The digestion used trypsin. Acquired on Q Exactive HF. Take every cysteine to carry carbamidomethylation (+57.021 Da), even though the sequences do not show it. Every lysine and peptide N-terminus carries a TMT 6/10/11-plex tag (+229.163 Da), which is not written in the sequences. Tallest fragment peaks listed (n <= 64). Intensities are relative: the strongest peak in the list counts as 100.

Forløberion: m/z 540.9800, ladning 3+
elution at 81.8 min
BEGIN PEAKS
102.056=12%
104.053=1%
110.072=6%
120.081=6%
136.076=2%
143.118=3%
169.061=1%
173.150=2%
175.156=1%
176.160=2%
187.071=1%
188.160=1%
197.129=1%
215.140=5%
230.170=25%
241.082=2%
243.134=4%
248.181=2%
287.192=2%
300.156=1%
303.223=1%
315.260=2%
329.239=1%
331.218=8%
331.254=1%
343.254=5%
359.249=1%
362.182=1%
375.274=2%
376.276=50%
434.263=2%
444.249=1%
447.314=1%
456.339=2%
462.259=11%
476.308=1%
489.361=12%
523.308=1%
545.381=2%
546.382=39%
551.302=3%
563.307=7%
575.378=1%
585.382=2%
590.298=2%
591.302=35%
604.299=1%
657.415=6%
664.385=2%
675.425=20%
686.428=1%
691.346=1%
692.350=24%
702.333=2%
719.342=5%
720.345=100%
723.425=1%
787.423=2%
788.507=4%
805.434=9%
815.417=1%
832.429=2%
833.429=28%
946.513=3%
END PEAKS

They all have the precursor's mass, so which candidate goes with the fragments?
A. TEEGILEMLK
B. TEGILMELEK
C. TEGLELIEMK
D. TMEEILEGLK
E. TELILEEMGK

Candidate D: TMEEILEGLK. b and y ions that find a matching peak: 3 for A, 2 for B, 2 for C, 11 for D and 3 for E.

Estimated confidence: 90%
Ion assignments:
- imm E, 102.056
- imm M, 104.053
- internal-EG-H2O, 169.061
- internal-EG, 187.071
- internal-EI-CO, 215.140
- intact tag, 230.170
- internal-EI, 243.134
- internal-LEG, 300.156
- a1+, 303.223
- b1+, 331.218
- y1-NH3+, 359.249
- y1+, 376.276
- a2+, 434.263
- b2-H2O+, 444.249
- b2+, 462.259
- y2+, 489.361
- y3+, 546.382
- a3+, 563.307
- b3+, 591.302
- y4-H2O+, 657.415
- y4+, 675.425
- a4+, 692.350
- b4-H2O+, 702.333
- b4+, 720.345
- y5+, 788.507
- a5+, 805.434
- b5-H2O+, 815.417
- b5+, 833.429
- b6+, 946.513